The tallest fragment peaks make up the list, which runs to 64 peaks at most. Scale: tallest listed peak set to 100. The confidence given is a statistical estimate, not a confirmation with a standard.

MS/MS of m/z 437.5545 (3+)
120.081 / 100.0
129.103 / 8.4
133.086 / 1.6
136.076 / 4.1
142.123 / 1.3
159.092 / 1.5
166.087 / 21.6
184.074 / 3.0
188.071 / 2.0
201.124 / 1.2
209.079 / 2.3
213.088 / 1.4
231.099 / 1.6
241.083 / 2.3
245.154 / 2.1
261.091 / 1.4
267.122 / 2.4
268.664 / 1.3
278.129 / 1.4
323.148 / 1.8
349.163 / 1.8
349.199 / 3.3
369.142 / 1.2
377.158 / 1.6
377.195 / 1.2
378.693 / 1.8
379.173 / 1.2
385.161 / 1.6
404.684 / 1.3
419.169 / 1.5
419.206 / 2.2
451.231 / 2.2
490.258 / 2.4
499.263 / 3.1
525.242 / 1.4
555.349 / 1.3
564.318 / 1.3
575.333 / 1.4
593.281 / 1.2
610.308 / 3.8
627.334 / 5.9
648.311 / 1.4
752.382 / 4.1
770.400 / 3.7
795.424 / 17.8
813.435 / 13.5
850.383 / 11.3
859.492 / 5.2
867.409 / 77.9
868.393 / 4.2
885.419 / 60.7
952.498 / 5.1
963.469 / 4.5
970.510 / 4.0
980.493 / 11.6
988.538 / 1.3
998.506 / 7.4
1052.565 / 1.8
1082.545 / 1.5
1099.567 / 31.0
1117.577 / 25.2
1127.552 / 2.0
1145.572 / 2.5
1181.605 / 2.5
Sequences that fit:
  EEQRARDLFF, probability 0.99
Modifications: none
Elemental formula: C58H87N17O18
Theoretical neutral mass: 1309.6415 Da
Explained intensity: 66%
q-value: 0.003
Taxon: Homo sapiens
Explained peaks: y1 = 166.087 | y8 = 1052.565 | y9 = 1181.605 | b7 = 885.419 | b8 = 998.506 | b9 = 1145.572 | b2-H2O = 241.083 | b3-H2O = 369.142 | b4-H2O = 525.242 | b6-H2O = 752.382 | b7-H2O = 867.409 | b7-NH3 = 868.393 | b8-H2O = 980.493 | b9-H2O = 1127.552 | a2 = 231.099 | a8 = 970.510 | a9 = 1117.577 | Imm-F = 120.081

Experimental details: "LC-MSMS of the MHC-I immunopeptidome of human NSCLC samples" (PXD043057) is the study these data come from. Species of origin: Homo sapiens. Recorded for this sample: material: lung tumor tissue; clinical group: non-small cell lung carcinoma; extract: MHC class I immunoprecipitation (W6/32), eluted peptides. Note that the peptides were measured with no protease digestion. MS/MS acquired on orbitrap.